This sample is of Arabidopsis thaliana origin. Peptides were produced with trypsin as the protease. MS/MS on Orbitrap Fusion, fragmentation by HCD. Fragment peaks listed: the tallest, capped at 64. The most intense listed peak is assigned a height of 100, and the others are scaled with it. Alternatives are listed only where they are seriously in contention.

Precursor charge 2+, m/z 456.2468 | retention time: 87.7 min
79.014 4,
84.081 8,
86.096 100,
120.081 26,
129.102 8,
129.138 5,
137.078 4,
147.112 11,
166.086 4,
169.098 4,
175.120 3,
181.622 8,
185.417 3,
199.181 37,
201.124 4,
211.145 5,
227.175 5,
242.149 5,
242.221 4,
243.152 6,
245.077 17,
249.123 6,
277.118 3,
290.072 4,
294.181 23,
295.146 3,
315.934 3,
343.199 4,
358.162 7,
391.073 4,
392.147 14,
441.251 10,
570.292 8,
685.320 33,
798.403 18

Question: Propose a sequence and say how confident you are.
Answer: LLDEFFK - 0.99

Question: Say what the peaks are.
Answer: 84.081 -> imm(K-NH3), 86.096 -> imm(L/I), 120.081 -> imm(F), 129.102 -> y1-H2O, 147.112 -> y1, 199.181 -> a2, 227.175 -> b2, 245.077 -> int DE, 249.123 -> int EF-CO, 277.118 -> int EF, 294.181 -> y2, 295.146 -> int FF, 358.162 -> int LDE, 392.147 -> int DEF, 441.251 -> y3, 570.292 -> y4, 685.320 -> y5, 798.403 -> y6

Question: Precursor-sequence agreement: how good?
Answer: Against the calculated m/z of 456.2473, the error is -1.1 ppm.